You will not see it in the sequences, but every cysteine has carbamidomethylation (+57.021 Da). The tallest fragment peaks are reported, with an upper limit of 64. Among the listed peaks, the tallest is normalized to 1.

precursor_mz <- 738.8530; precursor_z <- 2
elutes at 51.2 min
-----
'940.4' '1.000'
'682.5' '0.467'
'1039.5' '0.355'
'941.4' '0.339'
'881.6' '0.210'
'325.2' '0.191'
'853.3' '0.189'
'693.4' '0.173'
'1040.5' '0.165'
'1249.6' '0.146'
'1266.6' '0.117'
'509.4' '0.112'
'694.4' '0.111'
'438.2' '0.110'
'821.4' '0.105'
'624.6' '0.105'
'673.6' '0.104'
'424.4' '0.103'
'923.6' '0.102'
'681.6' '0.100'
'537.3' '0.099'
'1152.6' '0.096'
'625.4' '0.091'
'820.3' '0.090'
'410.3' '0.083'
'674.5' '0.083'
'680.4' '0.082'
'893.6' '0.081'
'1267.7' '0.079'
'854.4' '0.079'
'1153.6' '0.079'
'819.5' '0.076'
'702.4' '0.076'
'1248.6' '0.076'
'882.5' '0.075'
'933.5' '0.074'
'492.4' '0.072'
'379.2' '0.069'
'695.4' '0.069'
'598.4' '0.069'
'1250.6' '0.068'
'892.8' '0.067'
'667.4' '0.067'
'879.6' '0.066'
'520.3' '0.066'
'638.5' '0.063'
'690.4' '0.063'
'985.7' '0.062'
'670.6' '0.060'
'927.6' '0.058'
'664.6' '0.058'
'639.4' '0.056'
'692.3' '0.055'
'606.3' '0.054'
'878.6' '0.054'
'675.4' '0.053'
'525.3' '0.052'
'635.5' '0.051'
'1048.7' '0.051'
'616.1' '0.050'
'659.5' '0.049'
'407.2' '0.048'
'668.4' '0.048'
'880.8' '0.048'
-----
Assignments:
mz,ion
492.4,y4
693.4,y6
853.3,y7
940.4,y8
1039.5,y9
1152.6,y10
1266.6,y11
682.5,y12^2
325.2,b3
438.2,b4
537.3,b5
1248.6,y11-H2O
1249.6,y11-NH3
410.3,a4
509.4,a5
941.4,y8 isotope
1040.5,y9 isotope
1153.6,y10 isotope
1250.6,y11-NH3 isotope
1267.7,y11 isotope
Ranking:
* LPNLVSCSNCANK (prob. 99%)
Mods: only the fixed ones
Calculated monoisotopic mass: 1475.6861 Da
Backbone bonds with an ion: 8 of 12
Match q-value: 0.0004
Protein match: Large ribosomal subunit protein bL32 (rpmF, Q4A890)
Residues: 25-37

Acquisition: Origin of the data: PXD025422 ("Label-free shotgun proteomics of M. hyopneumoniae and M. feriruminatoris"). Organisms in this study: Mesomycoplasma hyopneumoniae 232 and Mycoplasma feriruminatoris. Conditions of this sample: strain: 232; material: cells; medium: Hayflick medium without glucose with 0.5% sodium pyruvate; time: 48 h growth. The proteins underwent trypsin digestion. Instrument: LTQ Orbitrap Velos, CID. Low-resolution MS/MS; allow 0.5 m/z on fragment masses.